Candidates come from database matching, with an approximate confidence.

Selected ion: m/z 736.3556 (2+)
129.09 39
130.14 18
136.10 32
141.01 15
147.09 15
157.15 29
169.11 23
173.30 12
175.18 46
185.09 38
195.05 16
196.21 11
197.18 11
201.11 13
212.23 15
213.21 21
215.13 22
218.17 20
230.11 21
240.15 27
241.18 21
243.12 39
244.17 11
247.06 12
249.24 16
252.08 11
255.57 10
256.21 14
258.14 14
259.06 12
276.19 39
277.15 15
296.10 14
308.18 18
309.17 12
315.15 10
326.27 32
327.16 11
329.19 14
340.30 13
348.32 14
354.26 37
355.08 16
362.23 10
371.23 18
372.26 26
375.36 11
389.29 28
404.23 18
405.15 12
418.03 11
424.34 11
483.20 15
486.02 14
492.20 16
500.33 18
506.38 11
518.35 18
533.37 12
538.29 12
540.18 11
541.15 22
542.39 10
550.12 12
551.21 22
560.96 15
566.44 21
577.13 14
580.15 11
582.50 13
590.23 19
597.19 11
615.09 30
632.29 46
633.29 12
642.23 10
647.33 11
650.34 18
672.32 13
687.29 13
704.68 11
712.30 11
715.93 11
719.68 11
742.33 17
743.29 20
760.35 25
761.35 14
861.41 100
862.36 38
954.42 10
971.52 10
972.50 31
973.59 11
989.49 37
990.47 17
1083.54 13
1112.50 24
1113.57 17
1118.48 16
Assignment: (-nh3)-QELEQTQNELTR
How sure: 99%
Formula: C60H98N18O25
Monoisotopic mass: 1470.6951 Da
Precursor mass error: +1.1 ppm
Share of listed intensity explained: 38%
Bonds covered: 9 of 11
Protein match: Kinesin-like protein KIF3B (Kif3b, Q61771)
Residues: 567-578
Measured neutral mass: 1470.697 Da
Interpreted peaks: y1-H2O 157.15; y1 175.18; y2-H2O 258.14; y2 276.19; a3 326.27; b3 354.26; y3-H2O 371.23; y3-NH3 372.26; y3 389.29; b4 483.20; y4-H2O 500.33; y4 518.35; y5 632.29; y5 iso1 633.29; b6 712.30; y6 760.35; y6 iso1 761.35; y7 861.41; y7 iso1 862.36; b8 954.42; y8-H2O 971.52; y8-NH3 972.50; y8-NH3 iso1 973.59; y8 989.49; y8 iso1 990.47; b9 1083.54; y9 1118.48

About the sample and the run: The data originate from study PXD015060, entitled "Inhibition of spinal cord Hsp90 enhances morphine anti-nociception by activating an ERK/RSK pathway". The sample originates from Mus musculus. The sample: material: spinal cord lysate; extract: SDS-PAGE gel slice, in-gel trypsin digest. Acquisition instrument: Orbitrap Fusion Lumos. Fragments were measured at unit resolution, so match them within 0.5 m/z.